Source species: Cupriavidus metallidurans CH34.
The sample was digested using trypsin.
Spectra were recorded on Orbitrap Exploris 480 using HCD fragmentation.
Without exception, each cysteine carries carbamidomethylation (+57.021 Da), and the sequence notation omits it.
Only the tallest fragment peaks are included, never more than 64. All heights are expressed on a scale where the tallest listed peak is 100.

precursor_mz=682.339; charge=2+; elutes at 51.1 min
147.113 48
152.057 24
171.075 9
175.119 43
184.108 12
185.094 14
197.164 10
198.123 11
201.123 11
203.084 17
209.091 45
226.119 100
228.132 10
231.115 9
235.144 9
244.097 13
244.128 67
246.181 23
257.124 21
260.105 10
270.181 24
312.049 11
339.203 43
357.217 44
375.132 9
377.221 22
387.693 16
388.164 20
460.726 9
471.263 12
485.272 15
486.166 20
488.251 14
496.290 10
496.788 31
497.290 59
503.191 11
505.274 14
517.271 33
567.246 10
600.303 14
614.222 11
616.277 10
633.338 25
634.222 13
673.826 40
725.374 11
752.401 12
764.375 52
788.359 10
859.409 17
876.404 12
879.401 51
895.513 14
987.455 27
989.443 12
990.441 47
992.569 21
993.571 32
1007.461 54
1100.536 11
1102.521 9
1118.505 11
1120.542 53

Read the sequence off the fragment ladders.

At charge 2+, a precursor m/z of 682.339 gives a neutral mass of 1362.663 Da.

From a start of water plus a proton (19.018), the y ions read from the C-terminal end:
y1 147.113: +128.095 = K
y2 246.181: +99.068 = V
y3 377.221: +131.040 = M
y4 505.274: +128.053 = Q
y 633.338: +128.064 = possibly Q, or A + G
y 764.375: +131.037 = M
y 879.401: +115.026 = a mass that would fit D
y 1007.461: +128.060 = Q
y 1120.542: +113.081 = L/I
Gap between the last y ion and the whole peptide (MH+): 243.13 = possibly D + K, or R + S

b series, N-terminal end first, starting from the mass of a proton (1.007):
b2 244.128: +243.121 = possibly D + K, or G + W, or R + S
b3 357.217: +113.089 = L/I
b4 485.272: +128.055 = Q
b5 600.303: +115.031 = a mass that would fit D
b7 788.359: +188.056 = possibly G + M
b9 987.455: +199.096 = possibly A + Q
b10 1118.505: +131.050 = M
From the last b ion up to MH+ less water: 227.16 = possibly A + R, or K + V

The complement of y 633.338 lies 57.02 from b 788.359: G
The complement of y 505.274 lies 71.05 from b 788.359: A

From these steps alone: {243.121}LQ{115.031}MGAQMVK. Leu and Ile weigh the same, so both are written L.

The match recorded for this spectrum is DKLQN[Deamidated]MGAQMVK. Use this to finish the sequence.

243.121 Da is DK, whose residues add up to 243.122.
115.031 Da is N[Deamidated], whose residues add up to 115.027.
The whole peptide comes to 1362.664 Da, against 1362.663 measured.

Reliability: 0.99
Peaks accounted for: 226.119 b(2)-H2O, 244.128 b(2), 1007.461 y(9), 1120.542 y(10), 764.375 y(7), 879.401 y(8), 147.113 y(1), 990.441 y(9)-NH3, 357.217 b(3), 339.203 b(3)-H2O, 673.826 parent-NH3^2+, 987.455 b(9), 633.338 y(6), 246.181 y(2), 377.221 y(3), 257.124 internal-GAQ, 388.164 internal-MGAQ, 485.272 b(4), 488.251 y(4)-NH3, 505.274 y(4), 600.303 b(5), 1118.505 b(10), 788.359 b(7), 260.105 internal-QM, 231.115 internal-MV, 375.132 internal-QN[Deamidated]M